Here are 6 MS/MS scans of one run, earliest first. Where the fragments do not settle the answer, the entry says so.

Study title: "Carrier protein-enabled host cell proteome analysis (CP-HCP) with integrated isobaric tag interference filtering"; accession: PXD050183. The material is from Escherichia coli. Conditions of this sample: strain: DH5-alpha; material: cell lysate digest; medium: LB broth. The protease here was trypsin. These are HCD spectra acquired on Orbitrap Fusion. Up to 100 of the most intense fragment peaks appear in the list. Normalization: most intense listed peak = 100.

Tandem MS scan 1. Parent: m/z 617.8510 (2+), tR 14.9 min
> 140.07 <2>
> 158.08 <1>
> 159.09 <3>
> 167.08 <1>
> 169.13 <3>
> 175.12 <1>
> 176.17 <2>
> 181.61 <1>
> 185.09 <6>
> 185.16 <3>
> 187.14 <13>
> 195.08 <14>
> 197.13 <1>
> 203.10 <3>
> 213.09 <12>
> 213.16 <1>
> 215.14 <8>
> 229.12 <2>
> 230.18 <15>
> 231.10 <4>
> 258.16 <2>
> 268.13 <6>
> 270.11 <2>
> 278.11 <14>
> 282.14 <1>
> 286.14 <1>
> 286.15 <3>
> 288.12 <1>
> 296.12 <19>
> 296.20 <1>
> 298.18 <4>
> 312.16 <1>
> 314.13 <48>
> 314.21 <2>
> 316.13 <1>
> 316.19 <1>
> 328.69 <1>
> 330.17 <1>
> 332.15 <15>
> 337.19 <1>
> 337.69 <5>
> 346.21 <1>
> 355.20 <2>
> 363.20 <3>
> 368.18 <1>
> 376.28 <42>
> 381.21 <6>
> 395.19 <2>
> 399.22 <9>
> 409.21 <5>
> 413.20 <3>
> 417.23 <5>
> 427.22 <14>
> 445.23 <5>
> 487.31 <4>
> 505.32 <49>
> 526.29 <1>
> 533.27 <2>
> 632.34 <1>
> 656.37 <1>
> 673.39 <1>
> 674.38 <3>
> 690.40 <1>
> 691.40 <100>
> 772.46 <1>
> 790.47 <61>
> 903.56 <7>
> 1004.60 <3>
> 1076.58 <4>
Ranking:
1. ETTIVWEK[TMT6plex] [confident]
Elemental formula: C54[13C]4H92N11[15N]O17
Calculated mass: 1233.6808 Da
Matched intensity: 75%
Order taken from the database: E1-T2
Labelled peaks:
imm W	159.09
int(IV-CO)	185.16
int(TI-CO)	187.14
int(TI-H2O)	197.13
a2	203.10
b2-H2O	213.09
int(IV)	213.16
int(TI)	215.14
b2	231.10
int(VW-CO)	258.16
int(VW)	286.15
int(TIV-H2O)	296.20
int(TTI-H2O)	298.18
b3-H2O	314.13
int(TIV)	314.21
int(WE)	316.13
int(TTI)	316.19
b3	332.15
y1	376.28
a4	417.23
b4-H2O	427.22
b4	445.23
y2-H2O	487.31
y2	505.32
b5-H2O	526.29
y3-H2O	673.39
y3-NH3	674.38
y3	691.40
y4-H2O	772.46
y4	790.47
y5	903.56
y6	1004.60

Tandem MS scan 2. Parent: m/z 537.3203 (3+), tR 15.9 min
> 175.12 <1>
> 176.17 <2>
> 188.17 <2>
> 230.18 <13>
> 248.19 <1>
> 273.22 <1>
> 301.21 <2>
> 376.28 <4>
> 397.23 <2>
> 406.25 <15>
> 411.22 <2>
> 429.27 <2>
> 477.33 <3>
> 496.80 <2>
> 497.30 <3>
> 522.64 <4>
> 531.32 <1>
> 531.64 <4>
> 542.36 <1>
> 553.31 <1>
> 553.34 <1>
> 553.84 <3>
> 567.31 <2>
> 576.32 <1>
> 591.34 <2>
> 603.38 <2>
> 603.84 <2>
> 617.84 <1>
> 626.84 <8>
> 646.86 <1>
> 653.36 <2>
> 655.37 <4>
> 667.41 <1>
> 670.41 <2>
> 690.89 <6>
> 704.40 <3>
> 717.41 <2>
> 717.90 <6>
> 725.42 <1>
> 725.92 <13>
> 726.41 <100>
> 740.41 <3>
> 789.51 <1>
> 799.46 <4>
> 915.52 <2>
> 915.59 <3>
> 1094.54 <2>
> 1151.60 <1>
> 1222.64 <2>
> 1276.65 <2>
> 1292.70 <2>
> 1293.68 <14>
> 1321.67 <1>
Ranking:
1. [TMT6plex]-AQLQEIAQTK[TMT6plex] plus a sodium ion in place of a proton (+21.982 Da), site not determined [tentative]
Labelled peaks:
a1	273.22
b1	301.21
y1	376.28
b2	429.27
y2	477.33
precursor-H2O+++	531.32
precursor-NH3+++	531.64
b3	542.36
y8++	591.34
y9-NH3++	646.86
y9++	655.37
b4	670.41
y5	789.51
y9-NH3	1292.70

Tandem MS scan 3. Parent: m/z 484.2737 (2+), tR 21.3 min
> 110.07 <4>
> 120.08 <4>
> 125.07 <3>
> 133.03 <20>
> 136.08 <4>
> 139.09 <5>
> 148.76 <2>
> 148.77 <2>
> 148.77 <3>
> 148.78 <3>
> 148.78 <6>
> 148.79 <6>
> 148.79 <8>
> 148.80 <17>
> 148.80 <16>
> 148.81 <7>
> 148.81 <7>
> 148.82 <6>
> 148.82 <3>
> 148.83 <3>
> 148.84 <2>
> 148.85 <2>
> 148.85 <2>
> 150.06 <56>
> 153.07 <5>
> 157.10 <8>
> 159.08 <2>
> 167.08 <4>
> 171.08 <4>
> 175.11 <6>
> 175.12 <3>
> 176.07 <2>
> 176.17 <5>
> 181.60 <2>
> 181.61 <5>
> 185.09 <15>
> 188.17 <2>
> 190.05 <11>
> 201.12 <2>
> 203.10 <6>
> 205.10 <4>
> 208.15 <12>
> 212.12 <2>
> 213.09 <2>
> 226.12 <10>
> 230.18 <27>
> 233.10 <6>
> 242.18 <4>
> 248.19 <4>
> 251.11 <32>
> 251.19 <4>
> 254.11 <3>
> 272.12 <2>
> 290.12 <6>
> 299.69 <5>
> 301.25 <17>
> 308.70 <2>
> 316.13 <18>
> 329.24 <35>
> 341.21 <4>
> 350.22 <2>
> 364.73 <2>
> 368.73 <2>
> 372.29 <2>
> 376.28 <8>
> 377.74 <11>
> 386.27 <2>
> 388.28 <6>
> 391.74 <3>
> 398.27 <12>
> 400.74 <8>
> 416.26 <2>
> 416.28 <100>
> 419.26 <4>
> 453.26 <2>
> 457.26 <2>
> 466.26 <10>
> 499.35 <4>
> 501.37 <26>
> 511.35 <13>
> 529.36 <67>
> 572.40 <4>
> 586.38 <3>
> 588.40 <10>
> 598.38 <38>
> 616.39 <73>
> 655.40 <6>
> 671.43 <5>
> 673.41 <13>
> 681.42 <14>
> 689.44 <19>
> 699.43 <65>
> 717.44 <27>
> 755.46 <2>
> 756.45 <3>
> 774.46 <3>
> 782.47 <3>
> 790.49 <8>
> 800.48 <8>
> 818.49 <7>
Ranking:
1. [TMT6plex]-VSISTTM [confident]
Elemental formula: C38[13C]4H75N8[15N]O14S
Calculated mass: 966.5259 Da
Matched intensity: 61%
Order taken from the database: none
Labelled peaks:
y1	150.06
int(TT-CO)	175.11
int(TT-H2O)	185.09
int(SI)	201.12
int(TT)	203.10
y2-H2O	233.10
y2	251.11
a1	301.25
b1	329.24
a2	388.28
b2-H2O	398.27
b2	416.28
a3	501.37
b3-H2O	511.35
b3	529.36
a4	588.40
b4-H2O	598.38
b4	616.39
a5	689.44
b5-H2O	699.43
b5	717.44
a6	790.49
b6-H2O	800.48
b6	818.49

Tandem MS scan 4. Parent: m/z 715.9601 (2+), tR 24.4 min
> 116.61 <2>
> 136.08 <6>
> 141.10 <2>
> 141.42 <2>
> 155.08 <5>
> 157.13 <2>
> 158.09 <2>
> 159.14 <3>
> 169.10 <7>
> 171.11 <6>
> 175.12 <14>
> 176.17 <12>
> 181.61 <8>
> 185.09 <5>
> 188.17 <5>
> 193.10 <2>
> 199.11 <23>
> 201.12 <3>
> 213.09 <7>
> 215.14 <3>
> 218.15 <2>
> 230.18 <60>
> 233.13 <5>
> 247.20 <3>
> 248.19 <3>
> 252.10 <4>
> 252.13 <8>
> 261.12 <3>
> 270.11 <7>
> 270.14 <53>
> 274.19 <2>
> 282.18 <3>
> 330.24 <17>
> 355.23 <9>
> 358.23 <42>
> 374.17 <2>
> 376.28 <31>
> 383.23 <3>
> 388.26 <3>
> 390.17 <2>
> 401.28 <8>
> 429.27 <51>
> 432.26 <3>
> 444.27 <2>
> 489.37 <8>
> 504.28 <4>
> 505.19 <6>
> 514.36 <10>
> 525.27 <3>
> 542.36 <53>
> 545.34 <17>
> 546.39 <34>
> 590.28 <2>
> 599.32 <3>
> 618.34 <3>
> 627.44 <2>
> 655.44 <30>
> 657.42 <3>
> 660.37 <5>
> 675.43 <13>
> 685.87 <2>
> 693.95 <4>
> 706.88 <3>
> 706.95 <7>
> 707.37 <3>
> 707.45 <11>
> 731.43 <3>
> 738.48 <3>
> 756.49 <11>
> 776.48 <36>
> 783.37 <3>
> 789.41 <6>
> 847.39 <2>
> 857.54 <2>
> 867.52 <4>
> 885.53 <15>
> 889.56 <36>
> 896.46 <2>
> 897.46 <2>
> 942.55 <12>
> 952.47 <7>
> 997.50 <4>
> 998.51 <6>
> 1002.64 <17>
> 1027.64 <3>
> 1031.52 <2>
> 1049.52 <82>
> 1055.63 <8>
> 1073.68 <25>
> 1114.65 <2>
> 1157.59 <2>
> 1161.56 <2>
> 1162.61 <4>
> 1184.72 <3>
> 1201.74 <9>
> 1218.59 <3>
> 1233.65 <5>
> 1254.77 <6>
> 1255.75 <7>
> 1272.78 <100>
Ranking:
1. [TMT6plex]-QAIITEGLK[TMT6plex] [confident]
Elemental formula: C59[13C]8H117N13[15N]2O18
Calculated mass: 1429.8910 Da
Matched intensity: 45%
Order taken from the database: none
Labelled peaks:
int(GL)	171.11
int(IT)	215.14
a1	330.24
b1	358.23
y1	376.28
a2	401.28
b2	429.27
y2	489.37
a3	514.36
b3	542.36
y3	546.39
a4	627.44
b4	655.44
y4-H2O	657.42
y4	675.43
precursor-H2O++	706.95
precursor-NH3++	707.45
b5-H2O	738.48
b5	756.49
y5	776.48
a6	857.54
b6-H2O	867.52
b6	885.53
y6	889.56
b7	942.55
y7	1002.64
a8	1027.64
b8	1055.63
y8	1073.68

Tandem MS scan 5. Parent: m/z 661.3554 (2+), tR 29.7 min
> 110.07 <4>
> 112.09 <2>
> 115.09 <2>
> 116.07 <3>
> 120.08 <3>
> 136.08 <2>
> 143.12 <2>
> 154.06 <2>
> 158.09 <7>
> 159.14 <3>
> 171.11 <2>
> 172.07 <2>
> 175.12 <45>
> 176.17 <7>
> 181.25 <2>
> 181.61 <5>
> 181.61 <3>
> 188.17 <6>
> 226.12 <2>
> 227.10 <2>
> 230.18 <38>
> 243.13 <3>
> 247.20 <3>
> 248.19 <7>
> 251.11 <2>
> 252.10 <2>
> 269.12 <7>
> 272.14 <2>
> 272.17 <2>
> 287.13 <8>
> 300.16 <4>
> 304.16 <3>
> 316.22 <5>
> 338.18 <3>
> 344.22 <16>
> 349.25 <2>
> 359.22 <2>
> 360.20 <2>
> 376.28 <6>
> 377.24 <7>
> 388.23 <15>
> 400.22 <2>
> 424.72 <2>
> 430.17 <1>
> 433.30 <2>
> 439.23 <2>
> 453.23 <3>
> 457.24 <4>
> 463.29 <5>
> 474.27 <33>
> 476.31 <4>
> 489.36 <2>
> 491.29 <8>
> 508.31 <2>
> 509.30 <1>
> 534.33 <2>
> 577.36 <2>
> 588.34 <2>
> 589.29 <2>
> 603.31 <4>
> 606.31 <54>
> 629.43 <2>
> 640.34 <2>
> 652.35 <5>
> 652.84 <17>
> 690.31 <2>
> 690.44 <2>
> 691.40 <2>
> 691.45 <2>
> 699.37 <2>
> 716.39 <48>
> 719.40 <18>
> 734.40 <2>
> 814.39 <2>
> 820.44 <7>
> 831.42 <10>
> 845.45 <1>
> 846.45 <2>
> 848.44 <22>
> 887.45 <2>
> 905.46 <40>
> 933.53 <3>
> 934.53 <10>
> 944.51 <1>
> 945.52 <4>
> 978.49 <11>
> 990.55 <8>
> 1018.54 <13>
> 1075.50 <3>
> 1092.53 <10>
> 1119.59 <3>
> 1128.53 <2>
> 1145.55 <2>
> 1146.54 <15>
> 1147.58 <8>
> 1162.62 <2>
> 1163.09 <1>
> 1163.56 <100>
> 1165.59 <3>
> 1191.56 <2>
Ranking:
1. [TMT6plex]-NFDLEGLER [confident]
Elemental formula: C55[13C]4H93N14[15N]O19
Calculated mass: 1320.6877 Da
Matched intensity: 55%
Order taken from the database: none
Labelled peaks:
imm R-NH3	112.09
imm F	120.08
int(GL-CO)	143.12
y1-NH3	158.09
int(GL)	171.11
y1	175.12
int(LE)	243.13
y2-NH3	287.13
int(LEG)	300.16
y2	304.16
a1	316.22
b1	344.22
y3-NH3	400.22
y4-NH3	457.24
a2	463.29
y4	474.27
b2	491.29
b3-NH3	589.29
y5	603.31
b3	606.31
precursor-H2O++	652.35
precursor-NH3++	652.84
y6-NH3	699.37
y6	716.39
b4	719.40
y7-NH3	814.39
a5	820.44
y7	831.42
b5	848.44
b6-H2O	887.45
b6	905.46
y8	978.49
a7	990.55
b7	1018.54
a8	1119.59
b8	1147.58

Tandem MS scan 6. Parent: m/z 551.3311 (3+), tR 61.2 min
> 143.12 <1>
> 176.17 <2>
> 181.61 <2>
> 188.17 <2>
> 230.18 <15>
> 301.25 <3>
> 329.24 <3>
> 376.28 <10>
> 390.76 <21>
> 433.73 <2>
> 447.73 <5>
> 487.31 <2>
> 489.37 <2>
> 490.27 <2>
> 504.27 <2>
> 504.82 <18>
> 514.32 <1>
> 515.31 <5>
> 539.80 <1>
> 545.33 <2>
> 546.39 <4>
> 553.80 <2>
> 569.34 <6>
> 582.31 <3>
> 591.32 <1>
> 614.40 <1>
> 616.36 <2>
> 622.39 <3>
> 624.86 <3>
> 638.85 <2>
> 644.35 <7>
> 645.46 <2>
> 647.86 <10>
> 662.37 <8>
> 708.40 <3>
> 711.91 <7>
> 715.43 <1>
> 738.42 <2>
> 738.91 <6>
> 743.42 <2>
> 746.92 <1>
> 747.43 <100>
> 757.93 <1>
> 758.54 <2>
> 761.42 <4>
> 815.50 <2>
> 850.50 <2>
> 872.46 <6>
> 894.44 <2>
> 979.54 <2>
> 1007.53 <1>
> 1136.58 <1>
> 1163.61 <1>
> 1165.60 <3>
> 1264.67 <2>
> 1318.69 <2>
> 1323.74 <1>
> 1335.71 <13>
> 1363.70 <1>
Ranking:
1. [TMT6plex]-VGEEVEIVGIK[TMT6plex] + a sodium ion in place of a proton (+21.982 Da) (site open) [fairly confident]
Labelled peaks:
a1	301.25
b1	329.24
y1	376.28
a3	487.31
y2	489.37
y7++	504.82
b3	515.31
precursor-H2O+++	545.33
y3	546.39
y8++	569.34
a4	616.36
y9-H2O++	624.86
b4	644.35
y4	645.46
y10++	662.37
a5	715.43
b5	743.42
y5	758.54
b6	894.44
a7	979.54
b7	1007.53
b9	1163.61
y10	1323.74